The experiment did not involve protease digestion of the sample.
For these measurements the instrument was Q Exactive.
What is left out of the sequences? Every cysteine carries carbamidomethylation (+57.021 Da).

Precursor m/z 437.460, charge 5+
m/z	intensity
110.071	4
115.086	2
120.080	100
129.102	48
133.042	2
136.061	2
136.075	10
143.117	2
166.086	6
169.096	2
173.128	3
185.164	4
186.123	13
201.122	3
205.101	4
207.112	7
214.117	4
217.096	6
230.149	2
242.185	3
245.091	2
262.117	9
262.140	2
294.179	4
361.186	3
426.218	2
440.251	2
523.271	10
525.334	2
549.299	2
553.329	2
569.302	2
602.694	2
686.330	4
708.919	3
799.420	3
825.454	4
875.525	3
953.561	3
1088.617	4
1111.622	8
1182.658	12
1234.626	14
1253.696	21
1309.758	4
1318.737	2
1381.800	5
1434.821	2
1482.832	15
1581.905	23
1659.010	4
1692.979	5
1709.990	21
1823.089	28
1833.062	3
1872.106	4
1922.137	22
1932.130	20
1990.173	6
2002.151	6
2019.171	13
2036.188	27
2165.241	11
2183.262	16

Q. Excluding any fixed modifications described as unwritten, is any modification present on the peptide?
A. Nope.

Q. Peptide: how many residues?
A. A total of 19 residues.

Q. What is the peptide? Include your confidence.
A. FNVLKVTKAAGTKKQFQKF
Confidence in the match: confident

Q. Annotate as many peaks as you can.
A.
- 166.09: y1
- 294.18: y2
- 569.30: y4
- 825.45: y6
- 953.56: y7
- 1111.62: y9
- 1182.66: y10
- 1253.70: y11
- 1381.80: y12
- 1482.83: y13
- 1581.91: y14
- 1709.99: y15
- 1823.09: y16
- 1922.14: y17
- 2036.19: y18
- 262.12: b2
- 361.19: b3
- 1692.98: y15-NH3
- 2019.17: y18-NH3
- 245.09: b2-NH3
- 1872.11: b17-H2O
- 2183.26: p
- 173.13: int VT-CO
- 186.12: int NV-CO
- 201.12: int VT
- 214.12: int NV
- 230.15: int TK
- 242.19: int LK
- 120.08: imm. F

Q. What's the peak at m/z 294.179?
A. m/z 294.179: y2, the last 2 residues (KF), charge 1+.

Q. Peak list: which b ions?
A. b2 and b3.